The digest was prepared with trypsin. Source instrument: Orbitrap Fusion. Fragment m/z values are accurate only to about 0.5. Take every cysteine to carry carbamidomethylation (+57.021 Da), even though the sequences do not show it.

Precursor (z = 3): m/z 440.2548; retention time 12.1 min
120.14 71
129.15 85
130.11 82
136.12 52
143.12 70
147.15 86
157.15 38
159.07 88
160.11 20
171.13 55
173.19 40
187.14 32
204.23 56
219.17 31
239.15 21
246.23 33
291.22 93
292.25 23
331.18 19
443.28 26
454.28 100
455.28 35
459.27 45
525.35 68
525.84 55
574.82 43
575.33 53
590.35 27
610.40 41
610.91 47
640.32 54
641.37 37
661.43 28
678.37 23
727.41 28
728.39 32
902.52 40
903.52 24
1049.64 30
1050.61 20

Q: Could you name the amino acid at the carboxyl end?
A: Lysine, K.

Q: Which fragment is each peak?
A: y1 = 147.15, y8 = 902.52, y9 = 1049.64, y9^2 = 525.35, y10^2 = 574.82, y11^2 = 610.40, b2 = 171.13, y1-H2O = 129.15, a2 = 143.12, a6 = 590.35, Imm-F = 120.14, y8 iso1 = 903.52, y9 iso1 = 1050.61

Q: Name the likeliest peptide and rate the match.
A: VAVFSNRPSTIK - confident, 99%

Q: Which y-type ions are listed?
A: y1, y8, y9, y10 and y11.

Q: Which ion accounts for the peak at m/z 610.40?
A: m/z 610.40: y11^2, the last 11 residues (AVFSNRPSTIK), charge 2+.

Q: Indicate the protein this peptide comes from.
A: ABC transporter related (Nmar_1284, A9A1K1), residues 205 to 216.